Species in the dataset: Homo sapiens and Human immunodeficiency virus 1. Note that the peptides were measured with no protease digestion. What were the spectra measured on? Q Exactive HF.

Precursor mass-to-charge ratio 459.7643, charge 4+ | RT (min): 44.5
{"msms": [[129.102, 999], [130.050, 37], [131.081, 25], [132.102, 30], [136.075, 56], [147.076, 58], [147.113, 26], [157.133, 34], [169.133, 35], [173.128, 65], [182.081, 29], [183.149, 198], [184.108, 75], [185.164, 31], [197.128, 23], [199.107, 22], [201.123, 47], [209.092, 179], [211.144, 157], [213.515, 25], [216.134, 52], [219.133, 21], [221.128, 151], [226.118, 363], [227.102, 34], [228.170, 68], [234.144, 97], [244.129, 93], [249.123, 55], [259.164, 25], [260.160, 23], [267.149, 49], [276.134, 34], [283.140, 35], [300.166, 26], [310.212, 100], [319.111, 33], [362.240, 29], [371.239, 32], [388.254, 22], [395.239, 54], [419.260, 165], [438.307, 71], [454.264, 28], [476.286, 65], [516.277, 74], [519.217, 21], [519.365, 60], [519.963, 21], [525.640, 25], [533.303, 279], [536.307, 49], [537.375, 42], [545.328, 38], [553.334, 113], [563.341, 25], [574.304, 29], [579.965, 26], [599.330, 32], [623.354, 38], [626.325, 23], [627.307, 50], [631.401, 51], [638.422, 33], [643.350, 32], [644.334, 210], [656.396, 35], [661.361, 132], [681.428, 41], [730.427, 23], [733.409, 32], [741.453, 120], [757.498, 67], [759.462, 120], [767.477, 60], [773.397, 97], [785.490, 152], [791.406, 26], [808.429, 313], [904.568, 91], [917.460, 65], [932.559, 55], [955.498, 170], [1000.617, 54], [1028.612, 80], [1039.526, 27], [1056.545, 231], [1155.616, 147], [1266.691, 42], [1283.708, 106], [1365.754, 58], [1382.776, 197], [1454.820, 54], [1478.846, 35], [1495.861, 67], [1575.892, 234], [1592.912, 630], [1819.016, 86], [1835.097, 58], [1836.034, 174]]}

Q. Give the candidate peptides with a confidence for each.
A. DKPLVKVTFFQNGKSK (0.98)

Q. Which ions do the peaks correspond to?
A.
mz,ion
147.113,y1+
234.144,y2+
362.240,y3+
419.260,y4+
533.303,y5+
661.361,y6+
221.128,y6+++
808.429,y7+
955.498,y8+
1056.545,y9+
1155.616,y10+
1283.708,y11+
1382.776,y12+
1495.861,y13+
1592.912,y14+
244.129,b2+
454.264,b4+
553.334,b5+
681.428,b6+
1028.612,b9+
129.102,y1-H2O+
516.277,y5-NH3+
643.350,y6-H2O+
644.334,y6-NH3+
791.406,y7-NH3+
1039.526,y9-NH3+
1266.691,y11-NH3+
1365.754,y12-NH3+
1478.846,y13-NH3+
1575.892,y14-NH3+
226.118,b2-H2O+
227.102,b2-NH3+
536.307,b5-NH3+
216.134,a2+
1000.617,a9+
1836.034,parent+
173.128,int VT-CO
183.149,int PL-CO
201.123,int VT
211.144,int PL
228.170,int VK
249.123,int TF
276.134,int FQ
300.166,int NGK
310.212,int PLV
438.307,int KPLV
476.286,int KVTF
537.375,int PLVKV
638.422,int PLVKVT

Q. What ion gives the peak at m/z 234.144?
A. The identity of the m/z 234.144 peak is y2+: the last 2 residues (SK), charge 1+.

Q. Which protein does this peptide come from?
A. Low affinity immunoglobulin gamma Fc region receptor II-b (FCGR2B, P31994, Homo sapiens), residues 157 to 172 (not unique: other genes encoding it, 1).